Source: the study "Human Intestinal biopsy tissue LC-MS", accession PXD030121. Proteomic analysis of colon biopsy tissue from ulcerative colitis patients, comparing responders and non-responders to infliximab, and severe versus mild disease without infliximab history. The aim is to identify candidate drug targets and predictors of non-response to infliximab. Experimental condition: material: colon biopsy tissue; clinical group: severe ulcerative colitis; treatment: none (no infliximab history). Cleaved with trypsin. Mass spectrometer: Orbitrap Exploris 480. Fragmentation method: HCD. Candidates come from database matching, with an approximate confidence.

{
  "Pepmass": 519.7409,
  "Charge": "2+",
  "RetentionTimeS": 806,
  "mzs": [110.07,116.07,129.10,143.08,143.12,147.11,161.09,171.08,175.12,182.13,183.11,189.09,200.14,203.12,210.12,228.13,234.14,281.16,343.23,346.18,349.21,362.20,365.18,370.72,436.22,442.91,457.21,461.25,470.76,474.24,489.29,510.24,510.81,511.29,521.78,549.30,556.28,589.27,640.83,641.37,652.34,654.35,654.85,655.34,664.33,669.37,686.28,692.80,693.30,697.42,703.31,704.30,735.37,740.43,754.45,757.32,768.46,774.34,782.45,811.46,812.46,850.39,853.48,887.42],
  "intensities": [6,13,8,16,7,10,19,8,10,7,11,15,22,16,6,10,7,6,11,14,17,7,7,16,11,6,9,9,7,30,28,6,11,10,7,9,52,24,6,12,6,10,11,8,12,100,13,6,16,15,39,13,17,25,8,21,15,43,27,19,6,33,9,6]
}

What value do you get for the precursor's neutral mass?
Result 1037.467 Da; calc: (m/z − 1.00728) × 2.

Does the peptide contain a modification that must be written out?
No reportable modification.

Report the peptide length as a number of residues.
The peptide is 10 residues long.

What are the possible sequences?
STDADLAMSK (99%)

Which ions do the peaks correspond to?
129.10 [y1-18], 147.11 [y1], 161.09 [a2], 171.08 [b2-18], 189.09 [b2], 234.14 [y2], 365.18 [y3], 436.22 [y4], 549.30 [y5], 664.33 [y6], 735.37 [y7], 850.39 [y8]
Likely also present: NGRVEIIANDQGNR, charge 3, m/z 519.27; its peaks: 175.12 [y1], 346.18 [y3], 474.24 [y4], 556.28 [b5], 589.27 [y5], 669.37 [b6], 703.31 [y6], 774.34 [y7], 782.45 [b7], 887.42 [y8]